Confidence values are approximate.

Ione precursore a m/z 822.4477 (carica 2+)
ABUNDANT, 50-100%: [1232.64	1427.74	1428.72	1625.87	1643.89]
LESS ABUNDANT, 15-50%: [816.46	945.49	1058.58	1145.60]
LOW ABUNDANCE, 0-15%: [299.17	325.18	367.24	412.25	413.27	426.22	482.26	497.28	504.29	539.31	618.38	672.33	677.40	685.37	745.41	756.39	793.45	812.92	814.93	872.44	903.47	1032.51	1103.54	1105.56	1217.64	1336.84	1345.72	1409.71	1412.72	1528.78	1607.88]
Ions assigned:
504.29: y4
745.41: y6
816.46: y7
945.49: y8
1058.58: y9
1145.60: y10
1232.64: y11
1345.72: y12
299.17: b3
412.25: b4
482.26: b5-NH3
1643.89: prec
Interpretation: QGLISSIEAQLSELR
Probability correct: 99%
Molecular formula: C70H122N20O25
Monoisotopic mass: 1642.8890 Da
Precursor mass error: -5.0 ppm
Intensity explained: 41%
Bond coverage: 8 of 14
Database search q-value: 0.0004
Protein match: Keratin, type I cytoskeletal 13 (KRT13, P13646)
Residues: 364-378

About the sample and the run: The sample originates from Homo sapiens. The sample: material: esophageal biopsy. Enzymatic digestion was performed using trypsin. MS used: timsTOF Pro 2.